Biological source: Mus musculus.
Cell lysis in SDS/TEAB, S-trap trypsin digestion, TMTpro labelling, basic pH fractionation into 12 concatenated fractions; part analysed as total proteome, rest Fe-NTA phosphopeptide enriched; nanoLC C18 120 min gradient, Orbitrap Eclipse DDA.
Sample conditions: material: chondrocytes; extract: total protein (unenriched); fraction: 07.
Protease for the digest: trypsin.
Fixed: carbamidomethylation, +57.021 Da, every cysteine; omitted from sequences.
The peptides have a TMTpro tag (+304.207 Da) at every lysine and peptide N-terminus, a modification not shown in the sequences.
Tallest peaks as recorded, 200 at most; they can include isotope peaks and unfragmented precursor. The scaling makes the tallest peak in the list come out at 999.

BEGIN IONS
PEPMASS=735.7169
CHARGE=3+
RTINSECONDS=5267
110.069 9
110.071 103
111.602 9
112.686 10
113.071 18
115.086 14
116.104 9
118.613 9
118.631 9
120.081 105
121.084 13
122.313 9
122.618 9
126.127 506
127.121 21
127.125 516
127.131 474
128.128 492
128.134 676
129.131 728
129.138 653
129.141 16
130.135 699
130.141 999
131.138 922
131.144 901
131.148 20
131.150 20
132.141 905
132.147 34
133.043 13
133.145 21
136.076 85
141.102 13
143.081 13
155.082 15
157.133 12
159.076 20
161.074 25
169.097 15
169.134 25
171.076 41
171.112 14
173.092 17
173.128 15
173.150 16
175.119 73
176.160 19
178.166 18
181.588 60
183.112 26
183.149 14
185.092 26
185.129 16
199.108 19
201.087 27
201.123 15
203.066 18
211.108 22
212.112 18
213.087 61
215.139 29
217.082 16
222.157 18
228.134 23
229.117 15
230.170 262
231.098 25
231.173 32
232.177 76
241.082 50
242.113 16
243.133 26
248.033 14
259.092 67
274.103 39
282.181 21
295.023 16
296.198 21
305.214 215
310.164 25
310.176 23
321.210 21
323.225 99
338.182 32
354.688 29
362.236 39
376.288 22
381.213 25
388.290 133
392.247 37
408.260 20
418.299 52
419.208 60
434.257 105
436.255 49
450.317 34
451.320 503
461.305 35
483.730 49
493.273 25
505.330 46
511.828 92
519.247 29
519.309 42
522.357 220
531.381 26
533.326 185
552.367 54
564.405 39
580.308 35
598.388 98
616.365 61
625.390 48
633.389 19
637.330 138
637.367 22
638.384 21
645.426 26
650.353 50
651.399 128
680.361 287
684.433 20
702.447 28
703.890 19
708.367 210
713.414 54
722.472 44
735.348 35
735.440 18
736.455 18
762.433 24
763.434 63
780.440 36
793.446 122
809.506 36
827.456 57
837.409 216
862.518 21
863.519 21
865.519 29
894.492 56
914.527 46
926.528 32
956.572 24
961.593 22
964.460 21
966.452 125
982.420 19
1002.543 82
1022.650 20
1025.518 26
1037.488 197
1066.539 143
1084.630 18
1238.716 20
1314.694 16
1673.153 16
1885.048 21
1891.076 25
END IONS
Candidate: MGSGAEEAIEVNDFK (confident)
PTMs: only the fixed ones
Calculated mass: 2204.1280 Da
Precursor mass error: +0.4 ppm
Explained intensity: 68%
Bonds covered: 13 of 14
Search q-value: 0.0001
Protein: Leukocyte cell-derived chemotaxin 1 (Cnmd, Q9Z1F6)
Position in protein: 104-118
Taxon: Mus musculus
Stretches of unproven order: I9-E10
Peak identities: 120.081 imm F, 121.084 imm F iso1, 126.127 tag reporter, 127.121 tag reporter, 127.125 tag reporter, 127.131 tag reporter, 128.128 tag reporter, 128.134 tag reporter, 129.131 tag reporter, 129.138 tag reporter, 129.141 tag reporter, 130.135 tag reporter, 130.141 tag reporter, 131.138 tag reporter, 131.144 tag reporter, 131.148 tag reporter, 131.150 tag reporter, 132.141 tag reporter, 132.147 tag reporter, 133.145 tag reporter, 305.214 whole tag, 408.260 a1+, 436.255 b1+, 451.320 y1+, 493.273 b2+, 580.308 b3+, 598.388 y2+, 637.330 b4+, 708.367 b5+, 713.414 y3+, 827.456 y4+, 837.409 b6+, 926.528 y5+, 966.452 b7+, 1037.488 b8+